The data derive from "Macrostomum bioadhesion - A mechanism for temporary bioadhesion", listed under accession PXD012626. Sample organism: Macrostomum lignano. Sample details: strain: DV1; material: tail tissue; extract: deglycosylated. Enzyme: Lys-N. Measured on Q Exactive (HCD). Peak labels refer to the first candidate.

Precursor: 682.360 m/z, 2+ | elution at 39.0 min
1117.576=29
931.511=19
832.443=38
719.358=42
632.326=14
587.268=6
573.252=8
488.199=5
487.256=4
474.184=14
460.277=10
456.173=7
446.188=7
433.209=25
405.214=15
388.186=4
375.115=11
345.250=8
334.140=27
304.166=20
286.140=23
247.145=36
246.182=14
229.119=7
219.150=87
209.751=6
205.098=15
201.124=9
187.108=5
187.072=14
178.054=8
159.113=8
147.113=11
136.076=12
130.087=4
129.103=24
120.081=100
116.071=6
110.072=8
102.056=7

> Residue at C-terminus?
Lysine (K).

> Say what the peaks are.
147.11 is y1 +K; 246.18 is y2 +V; 345.25 is y3 +V; 460.28 is y4 +D; 632.33 is y6 +GD; 719.36 is y7 +S; 832.44 is y8 +I; 931.51 is y9 +V; 1117.58 is y11 +GE; 247.15 is b2 +VF; 304.17 is b3 +G; 433.21 is b4 +E; 129.10 is y1-18; 130.09 is y1-17; 219.15 is a2; 405.21 is a4; 187.07 is int(GE); 201.12 is int(IS); 205.10 is int(FG); 229.12 is int(EV); 286.14 is int(GEV); 334.14 is int(FGE); 375.12 is int(SGDD); 102.06 is imm. E; 120.08 is imm. F

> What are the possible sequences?
VFGEVISGDDVVK
Estimated confidence: 99%
Not ruled out: n/a

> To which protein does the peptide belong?
peptidylprolyl isomerase (A0A1I8I3L9), residues 133 to 145; number of other genes with the same peptide: 7.

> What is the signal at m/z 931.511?
m/z 931.511 represents y9, namely the last 9 residues (VISGDDVVK), charge 1+.

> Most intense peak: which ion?
At m/z 120.081: imm. F, corresponding to the immonium ion of phenylalanine.

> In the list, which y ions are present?
y1, y2, y3, y4, y6, y7, y8, y9 and y11.